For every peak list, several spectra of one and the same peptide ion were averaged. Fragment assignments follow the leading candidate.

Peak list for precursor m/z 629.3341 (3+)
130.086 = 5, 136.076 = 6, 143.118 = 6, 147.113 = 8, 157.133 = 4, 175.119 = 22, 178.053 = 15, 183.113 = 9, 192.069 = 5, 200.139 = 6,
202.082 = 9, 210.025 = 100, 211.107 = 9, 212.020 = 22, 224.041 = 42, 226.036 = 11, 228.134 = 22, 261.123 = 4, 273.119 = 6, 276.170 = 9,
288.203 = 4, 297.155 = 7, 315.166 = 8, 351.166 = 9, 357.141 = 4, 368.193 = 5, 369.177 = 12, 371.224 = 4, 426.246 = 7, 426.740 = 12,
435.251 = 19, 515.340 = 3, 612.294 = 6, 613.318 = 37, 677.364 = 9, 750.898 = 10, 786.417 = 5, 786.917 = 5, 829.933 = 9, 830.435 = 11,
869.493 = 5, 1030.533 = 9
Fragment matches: 175.119: y1 | 515.340: y4 | 371.224: y6^2 | 869.493: y7 | 435.251: y7^2 | 613.318: y11^2 | 677.364: y12^2 | 750.898: y13^2 | 786.417: y14^2 | 829.933: y15^2 | 228.134: b2 | 315.166: b3 | 426.246: y7-H2O^2 | 426.740: y7-NH3^2 | 211.107: b2-NH3 | 297.155: b3-H2O | 368.193: b4-H2O | 369.177: b4-NH3 | 200.139: a2 | 202.082: internal NS | 273.119: internal NSA | 276.170: internal FK | 357.141: internal PSGD | 786.917: y14^2 isotope | 830.435: y15^2 isotope
Putative IDs:
#1 LNSAFKPSGDQPEAIRR (confidence 0.99)
Molecular formula: C81H132N26O26
Bonds covered: 9 of 16
Protein: UvrABC system protein B (uvrB, P0A8F8)
Protein positions: 7-23
Protein's organism: Escherichia coli
Order not shown by the fragments: L1-N2, P7-D10, P12-E13, A14-R16

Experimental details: Source species: Escherichia coli. Note that fragmentation was by HCD.